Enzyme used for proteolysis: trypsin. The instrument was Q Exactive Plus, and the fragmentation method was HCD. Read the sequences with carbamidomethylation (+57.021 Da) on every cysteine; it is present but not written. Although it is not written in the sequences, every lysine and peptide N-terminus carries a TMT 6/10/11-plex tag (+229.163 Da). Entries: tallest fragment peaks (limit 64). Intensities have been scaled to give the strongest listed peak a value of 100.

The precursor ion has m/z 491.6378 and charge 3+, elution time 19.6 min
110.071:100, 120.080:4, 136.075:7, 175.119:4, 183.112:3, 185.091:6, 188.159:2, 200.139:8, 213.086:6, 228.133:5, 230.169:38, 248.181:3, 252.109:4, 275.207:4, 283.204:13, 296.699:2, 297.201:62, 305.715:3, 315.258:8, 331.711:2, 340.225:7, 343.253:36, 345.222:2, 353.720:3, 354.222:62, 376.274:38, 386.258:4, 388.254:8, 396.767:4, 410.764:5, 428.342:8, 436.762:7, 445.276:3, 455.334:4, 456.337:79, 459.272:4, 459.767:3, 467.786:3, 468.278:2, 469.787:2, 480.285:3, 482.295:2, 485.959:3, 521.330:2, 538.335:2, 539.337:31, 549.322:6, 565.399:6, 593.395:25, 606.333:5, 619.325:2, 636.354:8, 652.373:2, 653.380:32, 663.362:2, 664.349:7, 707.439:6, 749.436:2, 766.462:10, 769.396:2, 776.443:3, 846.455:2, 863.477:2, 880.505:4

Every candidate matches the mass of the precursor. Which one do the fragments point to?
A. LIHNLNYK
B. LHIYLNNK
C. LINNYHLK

Option A: LIHNLNYK.

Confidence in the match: near certain
Explained peaks: 376.274 y1; 539.337 y2; 653.380 y3; 766.462 y4; 880.505 y5; 343.253 b1; 456.337 b2; 593.395 b3; 297.201 b3²⁺; 707.439 b4; 354.222 b4²⁺; 410.764 b5²⁺; 467.786 b6²⁺; 549.322 b7²⁺; 521.330 y2-H2O; 636.354 y3-NH3; 749.436 y4-NH3; 863.477 y5-NH3; 459.272 b6-NH3²⁺; 315.258 a1; 428.342 a2; 565.399 a3; 485.959 parent-NH3³⁺; 200.139 internal NL-CO; 228.133 internal NL; 252.109 internal HN; 110.071 imm(H); 136.075 imm(Y); 230.169 tag ion